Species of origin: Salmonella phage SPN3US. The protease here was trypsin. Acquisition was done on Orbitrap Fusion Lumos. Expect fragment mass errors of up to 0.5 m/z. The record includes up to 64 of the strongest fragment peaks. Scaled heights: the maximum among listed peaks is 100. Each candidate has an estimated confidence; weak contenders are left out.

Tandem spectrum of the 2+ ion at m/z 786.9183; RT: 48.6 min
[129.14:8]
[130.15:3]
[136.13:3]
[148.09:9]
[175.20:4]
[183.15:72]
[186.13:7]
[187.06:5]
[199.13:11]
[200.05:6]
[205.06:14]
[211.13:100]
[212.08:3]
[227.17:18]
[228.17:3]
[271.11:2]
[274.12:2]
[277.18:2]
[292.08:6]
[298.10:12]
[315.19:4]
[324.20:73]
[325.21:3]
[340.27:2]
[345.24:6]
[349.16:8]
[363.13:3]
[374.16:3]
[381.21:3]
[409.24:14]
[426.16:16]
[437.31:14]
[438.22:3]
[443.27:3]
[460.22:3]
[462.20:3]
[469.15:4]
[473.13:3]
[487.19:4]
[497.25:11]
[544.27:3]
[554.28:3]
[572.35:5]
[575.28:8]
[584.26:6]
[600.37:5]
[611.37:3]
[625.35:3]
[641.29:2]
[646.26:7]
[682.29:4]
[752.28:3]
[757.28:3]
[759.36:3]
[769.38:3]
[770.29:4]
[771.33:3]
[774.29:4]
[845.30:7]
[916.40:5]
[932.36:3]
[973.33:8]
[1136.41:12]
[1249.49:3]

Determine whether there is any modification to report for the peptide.
No reportable modification.

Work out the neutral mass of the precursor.
1571.822 Da, obtained as 2 × (m/z − 1.00728).

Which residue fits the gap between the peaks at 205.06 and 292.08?
Between the peaks lies a gap of 87.02, matching serine (S), for which the residue mass is 87.03.

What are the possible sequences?
PLLIYGKPEAQASGE 99%

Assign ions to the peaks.
136.13 → imm(Y)
148.09 → y(1)
183.15 → a(2)
205.06 → y(2)
211.13 → b(2)
274.12 → y(3)-H2O
292.08 → y(3)
324.20 → b(3)
363.13 → y(4)
409.24 → a(4)
437.31 → b(4)
438.22 → b(4) iso1
473.13 → y(5)-H2O
487.19 → y(10)++
497.25 → b(9)-H2O++
544.27 → y(6)-H2O
572.35 → a(5)
600.37 → b(5)
625.35 → y(12)++
770.29 → y(8)-H2O
916.40 → y(9)
973.33 → y(10)
1136.41 → y(11)
1249.49 → y(12)

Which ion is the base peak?
The peak at m/z 211.13 belongs to b(2), i.e. the first 2 residues (PL), charge 1+.

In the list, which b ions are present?
b2, b3, b4 and b5.

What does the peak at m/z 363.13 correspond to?
m/z 363.13, ion y(4), the last 4 residues (ASGE), charge 1+.

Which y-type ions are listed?
y1, y2, y3, y4, y9, y10, y11 and y12.